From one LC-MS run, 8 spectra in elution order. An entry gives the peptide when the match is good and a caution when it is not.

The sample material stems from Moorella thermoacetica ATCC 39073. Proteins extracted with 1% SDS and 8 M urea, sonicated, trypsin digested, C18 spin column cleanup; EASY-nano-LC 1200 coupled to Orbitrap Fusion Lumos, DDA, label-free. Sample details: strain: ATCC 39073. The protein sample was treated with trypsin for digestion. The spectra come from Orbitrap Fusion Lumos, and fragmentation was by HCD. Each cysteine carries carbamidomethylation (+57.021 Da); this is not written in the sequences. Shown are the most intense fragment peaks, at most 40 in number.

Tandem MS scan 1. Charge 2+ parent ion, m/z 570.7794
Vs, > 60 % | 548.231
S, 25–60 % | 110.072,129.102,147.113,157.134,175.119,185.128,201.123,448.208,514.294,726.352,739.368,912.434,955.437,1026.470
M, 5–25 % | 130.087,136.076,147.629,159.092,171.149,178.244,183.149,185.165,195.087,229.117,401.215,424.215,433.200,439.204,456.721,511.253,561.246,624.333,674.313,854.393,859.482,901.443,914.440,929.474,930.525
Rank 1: IATDDLSNYK at M+1 (confidence 90%)
Annotated peaks:
- 129.102: y1-18
- 130.087: y1-17
- 136.076: imm(Y)
- 147.113: y1
- 157.134: a2
- 185.128: b2
- 424.215: y3
- 511.253: y4
- 624.333: y5
- 739.368: y6
- 854.393: y7
- 955.437: y8
- 1026.470: y9

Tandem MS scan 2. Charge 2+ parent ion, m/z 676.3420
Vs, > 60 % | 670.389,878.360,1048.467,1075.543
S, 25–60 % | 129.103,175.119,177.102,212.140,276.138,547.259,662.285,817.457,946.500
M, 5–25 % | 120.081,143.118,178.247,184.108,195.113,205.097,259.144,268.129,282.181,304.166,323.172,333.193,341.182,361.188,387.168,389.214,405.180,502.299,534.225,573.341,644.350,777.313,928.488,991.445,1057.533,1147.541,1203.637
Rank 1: M(ox)KEEFPAIVDR at M+1 (confidence 99%)
Annotated peaks:
- 120.081: imm(F)
- 175.119: y1
- 212.140: b2-64
- 276.138: b2
- 282.181: internal-PAI
- 341.182: b3-64
- 387.168: b3-18
- 389.214: y3
- 405.180: b3
- 502.299: y4
- 534.225: b4
- 573.341: y5
- 670.389: y6
- 817.457: y7
- 928.488: y8-18
- 946.500: y8
- 1057.533: y9-18
- 1075.543: y9
- 1203.637: y10

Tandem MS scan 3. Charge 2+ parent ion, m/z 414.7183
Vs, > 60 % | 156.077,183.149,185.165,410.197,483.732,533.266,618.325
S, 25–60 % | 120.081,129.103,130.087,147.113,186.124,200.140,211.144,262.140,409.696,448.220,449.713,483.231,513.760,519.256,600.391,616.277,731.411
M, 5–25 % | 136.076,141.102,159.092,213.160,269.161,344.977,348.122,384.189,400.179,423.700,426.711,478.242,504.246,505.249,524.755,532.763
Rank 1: VLTMDLH (confidence 40%)
Annotated peaks:
- 156.077: y1
- 185.165: a2
- 213.160: b2
- 269.161: y2
- 384.189: y3
- 616.277: y5

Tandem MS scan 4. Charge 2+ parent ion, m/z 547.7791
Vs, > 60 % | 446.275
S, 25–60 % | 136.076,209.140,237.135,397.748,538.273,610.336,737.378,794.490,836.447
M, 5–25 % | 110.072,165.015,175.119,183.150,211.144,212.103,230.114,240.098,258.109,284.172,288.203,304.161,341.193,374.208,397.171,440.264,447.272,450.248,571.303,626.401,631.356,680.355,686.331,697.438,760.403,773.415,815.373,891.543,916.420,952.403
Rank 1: QEVGMVFQR at M+1 (confidence 99%)
Annotated peaks:
- 175.119: y1
- 230.114: a2
- 240.098: b2-18
- 258.109: b2
- 397.171: b4-17
- 450.248: y3
- 538.273: precursor-18(2+)
- 680.355: y5
- 737.378: y6
- 836.447: y7

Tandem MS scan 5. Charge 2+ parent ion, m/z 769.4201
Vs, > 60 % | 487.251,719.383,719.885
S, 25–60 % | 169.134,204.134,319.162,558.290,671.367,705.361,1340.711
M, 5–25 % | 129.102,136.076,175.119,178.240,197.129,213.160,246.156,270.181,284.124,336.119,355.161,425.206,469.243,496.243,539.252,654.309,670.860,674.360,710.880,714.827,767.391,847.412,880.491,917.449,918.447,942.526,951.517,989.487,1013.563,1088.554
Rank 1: VPPTEAGTILAPADGK at M+1 (confidence 99%)
Annotated peaks:
- 129.102: y1-18
- 169.134: a2
- 197.129: b2
- 204.134: y2
- 284.124: internal-PAD
- 319.162: y3
- 355.161: internal-APAD
- 425.206: internal-PPTE
- 469.243: y5-18
- 487.251: y5
- 496.243: internal-PPTEA
- 558.290: y6
- 670.860: y14(2+)
- 671.367: y7
- 719.383: y15(2+)
- 719.885: y15(2+) M+1
- 942.526: y10
- 1013.563: y11
- 1340.711: y14

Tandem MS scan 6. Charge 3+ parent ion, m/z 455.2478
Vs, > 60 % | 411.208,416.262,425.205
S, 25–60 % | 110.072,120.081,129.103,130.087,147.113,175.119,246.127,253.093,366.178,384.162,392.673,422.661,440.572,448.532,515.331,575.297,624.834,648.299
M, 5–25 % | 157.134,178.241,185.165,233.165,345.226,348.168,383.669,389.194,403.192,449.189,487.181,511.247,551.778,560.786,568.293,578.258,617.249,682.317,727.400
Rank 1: ALVVTTPEVAAVR with a calcium ion in place of two protons (+37.947 Da); the site is not settled (confidence 40%)
Annotated peaks:
- 157.134: a2
- 175.119: y1
- 345.226: y3
- 416.262: y4
- 515.331: y5
- 682.317: y6

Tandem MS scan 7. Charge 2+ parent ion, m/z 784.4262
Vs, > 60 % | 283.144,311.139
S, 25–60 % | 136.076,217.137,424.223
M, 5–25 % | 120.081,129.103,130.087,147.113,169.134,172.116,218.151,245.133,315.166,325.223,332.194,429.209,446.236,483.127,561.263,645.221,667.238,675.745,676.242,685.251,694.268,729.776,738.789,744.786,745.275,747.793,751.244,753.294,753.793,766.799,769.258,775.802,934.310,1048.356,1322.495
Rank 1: PVGVMLEGSPQQVVK (confidence 55%)
Annotated peaks:
- 129.103: y1-18
- 130.087: y1-17
- 147.113: y1
- 169.134: a2

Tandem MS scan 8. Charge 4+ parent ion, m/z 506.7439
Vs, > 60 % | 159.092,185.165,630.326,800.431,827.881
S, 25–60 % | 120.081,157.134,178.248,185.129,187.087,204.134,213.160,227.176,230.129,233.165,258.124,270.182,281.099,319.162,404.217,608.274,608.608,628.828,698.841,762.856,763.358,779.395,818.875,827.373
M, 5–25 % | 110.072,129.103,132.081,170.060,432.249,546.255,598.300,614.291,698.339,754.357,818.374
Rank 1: IAWEEAEHAAHFAELN(deam)GK (confidence 99%)
Annotated peaks:
- 110.072: imm(H)
- 120.081: imm(F)
- 129.103: y1-18
- 157.134: a2
- 159.092: imm(W)
- 185.129: b2
- 204.134: y2
- 319.162: y3
- 432.249: y4
- 598.300: y11(2+)
- 614.291: b11-18(2+)
- 698.339: y13(2+)
- 698.841: y13(2+) M+1
- 754.357: y14-17(2+)
- 762.856: y14(2+)
- 763.358: y14(2+) M+1
- 779.395: y7
- 818.374: y15-18(2+)
- 818.875: y15-17(2+)
- 827.373: y15(2+)
- 827.881: y15(2+) M+1